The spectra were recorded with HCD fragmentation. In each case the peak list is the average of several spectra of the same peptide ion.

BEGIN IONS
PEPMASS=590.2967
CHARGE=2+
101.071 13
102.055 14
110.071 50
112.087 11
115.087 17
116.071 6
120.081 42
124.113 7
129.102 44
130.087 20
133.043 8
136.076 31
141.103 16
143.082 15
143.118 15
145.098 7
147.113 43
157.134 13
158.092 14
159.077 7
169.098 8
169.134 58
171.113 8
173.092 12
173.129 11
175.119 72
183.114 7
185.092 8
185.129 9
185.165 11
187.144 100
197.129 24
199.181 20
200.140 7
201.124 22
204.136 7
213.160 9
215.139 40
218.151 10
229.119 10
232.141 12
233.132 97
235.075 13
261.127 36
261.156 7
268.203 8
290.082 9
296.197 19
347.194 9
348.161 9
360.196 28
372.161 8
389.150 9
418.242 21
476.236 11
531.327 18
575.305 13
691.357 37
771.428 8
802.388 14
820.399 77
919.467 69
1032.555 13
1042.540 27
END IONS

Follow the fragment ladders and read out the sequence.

Neutral mass 1178.579 Da (precursor m/z 590.2967, 2+).

The y series is read from the C-terminus and starts from water plus a proton (19.018):
y1 175.119: +156.101 = R
y2 232.141: +57.022 = G
y4 418.242: +186.101 = maybe S + V; order not shown
y5 531.327: +113.085 = L/I
y(n) 691.357: +160.030 = maybe C + G; order not shown
y(n) 820.399: +129.042 = E
y(n) 919.467: +99.068 = V
y(n) 1032.555: +113.088 = L/I
MH+ exceeds the last y ion by 147.03, corresponding to M(+15.99)

b series, read from the N-terminus, starting from a proton (1.007):
b2 261.127: +260.120 = maybe L/I + M(+15.99), or P + Y; order not shown
b3 360.196: +99.069 = V

Partial sequence: M[Oxidation]LVE<160.030>L<186.101>GR. L = Leu or Ile.

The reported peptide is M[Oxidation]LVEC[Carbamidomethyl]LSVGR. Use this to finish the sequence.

Gap 160.030 -> C[Carbamidomethyl] (160.031)
Gap 186.101 -> SV (186.100)
The whole peptide comes to 1178.579 Da, against 1178.579 measured.

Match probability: 99%
Fragment ions:
immonium E 102.055
immonium R-NH3 112.087
immonium C(cam) 133.043
y1-NH3 158.092
y1 175.119
b2-CH4SO 197.129
y2 232.141
a2 233.132
b2 261.127
b3-CH4SO 296.197
b3 360.196
internal-VEC[Carbamidomethyl] 389.150
y4 418.242
y5 531.327
y6 691.357
y7-H2O 802.388
y7 820.399
y8 919.467
y9 1032.555